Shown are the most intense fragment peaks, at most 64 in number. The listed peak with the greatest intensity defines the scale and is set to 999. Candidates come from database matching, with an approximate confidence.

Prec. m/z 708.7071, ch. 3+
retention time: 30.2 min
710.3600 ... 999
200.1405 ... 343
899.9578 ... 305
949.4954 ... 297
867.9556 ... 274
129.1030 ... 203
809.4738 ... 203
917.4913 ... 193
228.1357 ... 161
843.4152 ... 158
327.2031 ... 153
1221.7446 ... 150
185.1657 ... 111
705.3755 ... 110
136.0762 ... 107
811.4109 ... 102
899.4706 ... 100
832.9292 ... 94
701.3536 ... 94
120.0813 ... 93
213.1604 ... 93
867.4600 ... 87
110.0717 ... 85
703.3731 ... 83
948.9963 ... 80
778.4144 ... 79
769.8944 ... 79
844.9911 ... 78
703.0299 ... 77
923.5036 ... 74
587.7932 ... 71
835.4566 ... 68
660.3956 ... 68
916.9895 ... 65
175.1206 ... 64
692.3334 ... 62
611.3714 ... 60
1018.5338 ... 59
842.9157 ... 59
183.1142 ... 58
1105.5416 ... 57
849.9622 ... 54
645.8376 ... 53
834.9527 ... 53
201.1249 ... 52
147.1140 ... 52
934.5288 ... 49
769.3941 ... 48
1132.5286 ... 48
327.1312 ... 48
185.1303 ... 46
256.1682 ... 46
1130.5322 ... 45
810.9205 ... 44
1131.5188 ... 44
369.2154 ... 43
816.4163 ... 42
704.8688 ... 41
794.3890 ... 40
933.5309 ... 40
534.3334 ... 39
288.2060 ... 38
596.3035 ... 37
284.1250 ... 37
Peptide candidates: {"NLVLM(ox)ESRFPSEAQLAFR": "99%"}
Molecular formula: C94H150N26O28S
Calculated mass: 2123.0834 Da
Intensity explained: 40%
From protein: CoB--CoM heterodisulfide reductase iron-sulfur subunit D (DEACI_0461, A0A8S0WE39)
Order not fixed by the main ion series: N1-L2, S7-F9, P10-S11, A13-F17
Identified fragments:
m/z 710.3600: b12++
m/z 200.1405: a2
m/z 228.1357: b2
m/z 327.2031: b3
m/z 899.4706: y15++
m/z 701.3536: b12-H2O++
m/z 120.0813: Imm-F
m/z 867.4600: y15-CH4SO++
m/z 948.9963: y16++
m/z 769.8944: y13++ iso1
m/z 703.0299: prec-NH3+++
m/z 916.9895: y16-CH4SO++
m/z 175.1206: y1
m/z 1018.5338: y9
m/z 842.9157: y14++
m/z 645.8376: b11++
m/z 769.3941: y13++
m/z 810.9205: y14-CH4SO++
m/z 704.8688: y12++

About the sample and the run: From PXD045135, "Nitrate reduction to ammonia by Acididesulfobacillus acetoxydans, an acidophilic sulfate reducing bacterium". Species: Acididesulfobacillus acetoxydans. The sample was digested using trypsin. The spectra come from Orbitrap Exploris 480, and fragmentation was by HCD.